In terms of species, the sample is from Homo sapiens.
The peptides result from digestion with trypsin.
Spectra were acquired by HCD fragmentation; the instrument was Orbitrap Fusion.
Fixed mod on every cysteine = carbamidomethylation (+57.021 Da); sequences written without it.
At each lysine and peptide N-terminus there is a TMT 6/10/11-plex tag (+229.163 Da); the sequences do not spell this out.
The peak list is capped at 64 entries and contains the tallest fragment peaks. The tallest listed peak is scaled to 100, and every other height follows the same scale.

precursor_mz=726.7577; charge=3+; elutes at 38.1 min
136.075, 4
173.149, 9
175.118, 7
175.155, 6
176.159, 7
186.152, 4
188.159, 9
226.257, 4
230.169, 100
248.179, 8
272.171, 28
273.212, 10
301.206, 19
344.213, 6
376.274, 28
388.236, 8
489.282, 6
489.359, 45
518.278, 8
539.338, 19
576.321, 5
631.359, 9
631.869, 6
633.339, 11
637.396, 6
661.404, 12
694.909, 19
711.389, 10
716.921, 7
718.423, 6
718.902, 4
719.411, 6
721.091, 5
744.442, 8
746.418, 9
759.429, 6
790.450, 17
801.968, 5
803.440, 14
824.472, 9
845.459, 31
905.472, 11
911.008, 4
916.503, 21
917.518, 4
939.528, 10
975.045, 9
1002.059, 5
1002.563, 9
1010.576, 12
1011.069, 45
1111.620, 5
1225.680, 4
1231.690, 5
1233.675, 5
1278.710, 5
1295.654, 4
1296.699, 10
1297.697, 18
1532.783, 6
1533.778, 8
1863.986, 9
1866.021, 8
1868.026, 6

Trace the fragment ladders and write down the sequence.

The precursor sits at m/z 726.7577 with charge 3+, so the neutral mass is 2177.251 Da.

y ions, from the C-terminus, starting at water plus a proton (19.018):
y1 376.274: +357.256 = K(+229.16)
y2 489.359: +113.085 = L/I
y4 661.404: +172.045 = perhaps D + G (order unknown)
y5 790.450: +129.046 = E
y6 905.472: +115.022 = D
Last y ion to MH+: 1272.79 = residues not identified by this step

With a proton (1.007) as the starting point, the b ladder from the N-terminus reads:
b1 301.206: +300.199 = A with the terminal +229.16
b2 388.236: +87.030 = S
b3 489.282: +101.046 = T
b4 576.321: +87.039 = S
b5 633.339: +57.018 = G
b6 746.418: +113.079 = L/I
b7 803.440: +57.022 = G

Given the precursor mass, the b ion at 803.440 and the y ion at 905.472 break bonds that are 470.35 apart: perhaps K(+229.16) + L/I (order unknown)

Combined: ASTSGLG<470.35>DE<172.045>LK. These steps give only the mass of each gap. Each L may be isoleucine.

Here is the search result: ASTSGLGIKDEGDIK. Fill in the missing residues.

470.35 = IK(+229.16) (calculated 470.342)
172.045 = GD (calculated 172.048)
Calculated mass 2177.251 Da; observed 2177.251 Da.

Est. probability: 0.99
Matched peaks: 230.169: intact tag; 273.212: a1; 301.206: b1; 376.274: y1; 388.236: b2; 489.282: b3; 489.359: y2; 576.321: b4; 631.869: y7++; 633.339: b5; 637.396: b9++; 661.404: y4; 694.909: b10++; 716.921: y9++; 718.423: a6; 746.418: b6; 759.429: b11++; 790.450: y5; 801.968: y11++; 803.440: b7; 845.459: b13++; 905.472: y6; 939.528: y14++